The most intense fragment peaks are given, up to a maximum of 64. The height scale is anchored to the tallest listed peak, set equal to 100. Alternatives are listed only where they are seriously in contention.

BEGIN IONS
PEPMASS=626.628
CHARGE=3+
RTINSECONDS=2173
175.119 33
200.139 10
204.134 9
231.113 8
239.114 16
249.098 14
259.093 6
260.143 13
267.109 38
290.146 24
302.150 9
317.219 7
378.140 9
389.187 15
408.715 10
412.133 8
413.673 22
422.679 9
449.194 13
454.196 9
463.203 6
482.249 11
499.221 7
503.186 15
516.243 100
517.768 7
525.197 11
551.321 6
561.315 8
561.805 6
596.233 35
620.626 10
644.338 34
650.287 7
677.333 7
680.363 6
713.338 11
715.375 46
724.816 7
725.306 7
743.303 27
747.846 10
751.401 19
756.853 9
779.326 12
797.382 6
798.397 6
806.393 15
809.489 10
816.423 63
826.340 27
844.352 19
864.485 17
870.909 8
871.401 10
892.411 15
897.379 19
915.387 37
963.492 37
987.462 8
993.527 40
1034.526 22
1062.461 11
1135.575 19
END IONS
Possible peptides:
- HEEEAFTAFTAKPEDR (99%)
Mods: none
Molecular formula: C82H120N22O29
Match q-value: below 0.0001
Species: Mus musculus
Neutral mass: 1876.862 Da
Order taken from the database: P13-E14
What each peak is:
y1 175.119
AK internal 200.139
a2 239.114
b2-H2O 249.098
EE internal 259.093
b2 267.109
y2 290.146
b3-H2O 378.140
y7++ 408.715
b7-H2O++ 413.673
b7++ 422.679
b8-H2O++ 449.194
y8++ 482.249
y4-NH3 499.221
y4 516.243
y9++ 517.768
b4 525.197
b5 596.233
precursor-H2O+++ 620.626
y5 644.338
y6 715.375
b6 743.303
y14-H2O++ 797.382
y14++ 806.393
y7 816.423
b7-H2O 826.340
b7 844.352
y15++ 870.909
b8-H2O 897.379
b8 915.387
y8 963.492
y9 1034.526
b9 1062.461
y10 1135.575
Probable second peptide in the scan: MKEIAEAYLGK, 2+, precursor 626.83. Ions: y2 204.134, b2 260.143, y3 317.219, b3 389.187, y5 551.321, y6 680.363, y7 751.401, y8 864.485, y9 993.527

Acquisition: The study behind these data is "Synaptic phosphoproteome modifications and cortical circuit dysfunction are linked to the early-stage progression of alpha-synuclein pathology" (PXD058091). The sample material stems from Mus musculus. Sample conditions: strain: C57; material: sensorimotor cortex homogenate; treatment: alpha-synuclein preformed fibrils; time: 3 months post-injection; extract: phosphopeptide enrichment (PolyMAC). The peptides result from digestion with trypsin. Acquired on Orbitrap Fusion Lumos with HCD.